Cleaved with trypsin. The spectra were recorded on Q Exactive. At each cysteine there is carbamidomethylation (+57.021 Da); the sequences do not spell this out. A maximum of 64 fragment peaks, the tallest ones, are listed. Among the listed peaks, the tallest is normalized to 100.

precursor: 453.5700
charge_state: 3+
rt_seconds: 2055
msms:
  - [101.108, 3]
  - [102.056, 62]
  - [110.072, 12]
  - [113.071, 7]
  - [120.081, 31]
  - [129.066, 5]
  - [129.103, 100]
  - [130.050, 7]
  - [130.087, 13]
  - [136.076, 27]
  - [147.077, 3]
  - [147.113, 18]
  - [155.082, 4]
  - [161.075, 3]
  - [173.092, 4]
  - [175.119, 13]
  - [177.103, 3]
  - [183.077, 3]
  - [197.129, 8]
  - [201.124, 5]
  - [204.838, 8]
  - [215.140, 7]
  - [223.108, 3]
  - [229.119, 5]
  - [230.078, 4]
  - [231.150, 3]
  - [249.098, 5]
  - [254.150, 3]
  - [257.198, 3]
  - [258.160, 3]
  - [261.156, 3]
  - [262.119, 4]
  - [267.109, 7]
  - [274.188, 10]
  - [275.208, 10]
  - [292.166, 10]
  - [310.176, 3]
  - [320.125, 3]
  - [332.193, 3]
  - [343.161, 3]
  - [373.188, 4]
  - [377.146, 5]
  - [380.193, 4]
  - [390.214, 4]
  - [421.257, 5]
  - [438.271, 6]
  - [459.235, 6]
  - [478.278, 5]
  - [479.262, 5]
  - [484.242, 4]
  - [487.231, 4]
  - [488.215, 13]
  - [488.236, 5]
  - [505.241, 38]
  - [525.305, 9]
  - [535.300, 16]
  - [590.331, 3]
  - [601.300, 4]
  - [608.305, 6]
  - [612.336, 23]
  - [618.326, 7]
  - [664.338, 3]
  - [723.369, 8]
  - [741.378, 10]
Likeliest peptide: KFNDLESSYKK (very strong)
PTMs: none
Cleavages seen: 8 of 10
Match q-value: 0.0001
Order not shown by the fragments: K1-N3
Peak assignments:
147.113 → y1
275.208 → y2
438.271 → y3
525.305 → y4
612.336 → y5
741.378 → y6
390.214 → b3
505.241 → b4
618.326 → b5
129.103 → y1-18
130.087 → y1-17
257.198 → y2-18
254.150 → y4-18^2
723.369 → y6-18
258.160 → b2-18
373.188 → b3-17
487.231 → b4-18
488.215 → b4-17
601.300 → b5-17
101.108 → a1
590.331 → a5
343.161 → internal-NDL
377.146 → internal-FND
102.056 → E immonium
120.081 → F immonium
136.076 → Y immonium